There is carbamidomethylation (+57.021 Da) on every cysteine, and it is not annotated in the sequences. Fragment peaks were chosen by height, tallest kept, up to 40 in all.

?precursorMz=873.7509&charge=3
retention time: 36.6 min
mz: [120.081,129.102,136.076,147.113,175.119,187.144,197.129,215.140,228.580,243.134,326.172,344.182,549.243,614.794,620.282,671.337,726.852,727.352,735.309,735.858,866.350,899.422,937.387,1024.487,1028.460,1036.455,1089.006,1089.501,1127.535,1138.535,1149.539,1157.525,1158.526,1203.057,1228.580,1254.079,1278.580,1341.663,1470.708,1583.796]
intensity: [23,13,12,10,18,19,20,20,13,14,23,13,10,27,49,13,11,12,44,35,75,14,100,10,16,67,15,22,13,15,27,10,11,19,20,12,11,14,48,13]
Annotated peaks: y(1) +R (175.119), y(4) +ENM (549.243), y(5) +A (620.282), y(6) +D (735.309), y(7) +M (866.350), y(8) +A (937.387), y(9) +V (1036.455), y(10) +I (1149.539), y(11) +E (1278.580), y(17)++ (1024.487), y(18)++ +E (1089.006), y(19)++ +V (1138.535), y(20)++ +E (1203.057), b(2) +LT (215.140), b(3) +E (344.182), b(10) (1228.580), b(10)++ (614.794), b(11) +L (1341.663), b(11)++ (671.337), b(12) +E (1470.708), b(12)++ (735.858), b(13) +I (1583.796), b(2)-H2O (197.129), b(3)-H2O (326.172), b(12)-H2O++ (726.852), a(2) (187.144), int(LE) (243.134), b(12)-H2O++ isotope (727.352), y(18)++ isotope (1089.501)
Match: LTEVEQERDQLEIVAMDAENMR - 0.99
Molecular formula: C107H179N31O41S2
Calculated mass: 2618.2316 Da
Error: -0.3 ppm
Matched intensity: 84%
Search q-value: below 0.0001
Source protein: Centriolin (CNTRL, Q7Z7A1)
Location: 653-674
Protein's organism: Homo sapiens
Order taken from the database: L1-T2, Q6-Q10, E19-M21

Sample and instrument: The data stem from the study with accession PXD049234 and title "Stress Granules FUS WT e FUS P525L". Taxon: Homo sapiens. The sample: material: stress granule immunoprecipitate; genotype: FUS wild type; treatment: anti-GFP pull-down (GFP-G3BP1); stress: sodium arsenite 0.5 mM. Proteins were cut into peptides with trypsin. Run on Orbitrap Exploris 480, fragmented with HCD.